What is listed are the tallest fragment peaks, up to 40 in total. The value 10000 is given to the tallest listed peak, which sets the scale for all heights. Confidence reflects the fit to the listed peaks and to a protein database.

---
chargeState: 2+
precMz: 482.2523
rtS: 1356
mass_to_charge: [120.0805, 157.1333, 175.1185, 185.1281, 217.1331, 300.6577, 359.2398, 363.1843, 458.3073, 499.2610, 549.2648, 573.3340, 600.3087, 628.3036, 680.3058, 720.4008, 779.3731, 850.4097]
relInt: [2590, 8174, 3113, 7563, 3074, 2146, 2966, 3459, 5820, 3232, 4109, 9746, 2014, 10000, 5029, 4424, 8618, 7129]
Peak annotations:
  363.1843 y3 +SEK
  549.2648 y4 +W
  680.3058 y5 +M
  779.3731 y6 +V
  850.4097 y7 +A
  185.1281 b2 +IA
  157.1333 a2
Suggested sequence: IAVMWSEK (99%)
Mods: none
Elemental formula: C44H70N10O12S
Theoretical neutral mass: 962.4895 Da
Precursor mass error: +0.5 ppm
Bond coverage: 5 of 7
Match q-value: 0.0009
Residues the ladder does not order: S6-K8

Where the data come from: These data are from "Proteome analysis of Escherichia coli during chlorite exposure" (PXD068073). The biological source of the sample is Escherichia coli. The proteins had been digested by trypsin. The mass spectrometer was Orbitrap Astral.